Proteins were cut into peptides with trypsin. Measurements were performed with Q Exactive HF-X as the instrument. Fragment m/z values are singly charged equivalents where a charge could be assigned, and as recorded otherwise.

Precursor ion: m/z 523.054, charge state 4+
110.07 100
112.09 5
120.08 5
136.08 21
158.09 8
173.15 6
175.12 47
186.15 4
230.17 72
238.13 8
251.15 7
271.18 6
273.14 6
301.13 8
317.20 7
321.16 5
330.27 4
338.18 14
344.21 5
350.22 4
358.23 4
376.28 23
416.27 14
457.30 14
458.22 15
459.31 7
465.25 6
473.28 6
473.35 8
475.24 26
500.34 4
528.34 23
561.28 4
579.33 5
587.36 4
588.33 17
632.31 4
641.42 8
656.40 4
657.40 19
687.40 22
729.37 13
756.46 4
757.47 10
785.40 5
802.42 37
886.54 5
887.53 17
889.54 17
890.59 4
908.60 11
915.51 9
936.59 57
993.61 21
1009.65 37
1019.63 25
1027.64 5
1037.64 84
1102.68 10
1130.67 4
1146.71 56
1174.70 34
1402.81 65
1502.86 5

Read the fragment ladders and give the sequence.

Precursor neutral mass is 2088.187 Da (m/z 523.054, charge state 4+).

y ions, from the C-terminus, starting at water plus a proton (19.018):
y1 175.12: +156.10 = R
y2 338.18: +163.06 = Y
y3 475.24: +137.06 = H
y4 588.33: +113.09 = L/I
y5 687.40: +99.07 = V
y6 802.42: +115.02 = D
y7 915.51: +113.09 = L/I
Last y ion to MH+: 1173.68 = an open gap

Here is the b series, read from the N-terminus and starting from a proton (1.007):
b1 317.20: +316.19 = S with the terminal +229.16
b2 416.27: +99.07 = V
b3 579.33: +163.06 = Y
b4 936.59: +357.26 = K(+229.16)
b5 1037.64: +101.05 = T
b6 1174.70: +137.06 = H
b8 1402.81: +228.11 = perhaps D + L/I, or E + V, or M + P (order unknown)

The spectrum is assigned to (+229.16)-SVYK(+229.16)THIDVIHYR, calculated mass 2088.189 Da. The mass differences alone cannot distinguish L from I.

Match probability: 99%
What each peak is: 110.07 -> immonium H, 112.09 -> immonium R-NH3, 136.08 -> immonium Y, 158.09 -> y1-NH3, 175.12 -> y1, 230.17 -> intact tag, 238.13 -> y3²⁺, 251.15 -> int HI, 273.14 -> int HY-CO, 301.13 -> int HY, 317.20 -> b1, 321.16 -> y2-NH3, 338.18 -> y2, 350.22 -> int VIH, 416.27 -> b2, 458.22 -> y3-NH3, 459.31 -> int K(+229.16)T, 465.25 -> int HIDV, 475.24 -> y3, 579.33 -> b3, 588.33 -> y4, 687.40 -> y5, 785.40 -> y6-NH3, 802.42 -> y6, 908.60 -> a4, 915.51 -> y7, 936.59 -> b4, 1009.65 -> a5, 1019.63 -> b5-H2O, 1037.64 -> b5, 1146.71 -> a6, 1174.70 -> b6, 1402.81 -> b8